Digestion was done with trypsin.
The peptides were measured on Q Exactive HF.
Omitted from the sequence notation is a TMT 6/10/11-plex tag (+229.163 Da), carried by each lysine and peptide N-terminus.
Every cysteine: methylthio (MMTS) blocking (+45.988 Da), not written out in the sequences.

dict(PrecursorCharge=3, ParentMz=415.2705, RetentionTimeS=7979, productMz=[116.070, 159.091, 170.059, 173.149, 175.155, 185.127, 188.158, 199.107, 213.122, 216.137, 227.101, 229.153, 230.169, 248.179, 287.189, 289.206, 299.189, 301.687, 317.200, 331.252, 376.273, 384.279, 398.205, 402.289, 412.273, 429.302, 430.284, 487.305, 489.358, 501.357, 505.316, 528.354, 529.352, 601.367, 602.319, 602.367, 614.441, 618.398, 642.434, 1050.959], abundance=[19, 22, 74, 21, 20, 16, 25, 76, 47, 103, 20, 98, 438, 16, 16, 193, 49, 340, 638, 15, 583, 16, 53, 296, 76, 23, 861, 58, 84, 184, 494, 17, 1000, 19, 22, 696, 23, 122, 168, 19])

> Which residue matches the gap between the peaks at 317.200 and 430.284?
A difference of 113.084 is observed; it matches leucine or isoleucine (L/I), residue mass 113.084.

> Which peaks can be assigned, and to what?
  376.27 y1+
  505.32 y2+
  602.37 y3+
  301.69 y3++
  317.20 b1+
  430.28 b2+
  529.35 b3+
  642.43 b4+
  487.31 y2-H2O+
  412.27 b2-H2O+
  289.21 a1+
  402.29 a2+
  501.36 a3+
  614.44 a4+
  199.11 internal PE-CO
  227.10 internal PE
  230.17 intact tag

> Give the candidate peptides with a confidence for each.
SLVIPEK
Reliability: 98%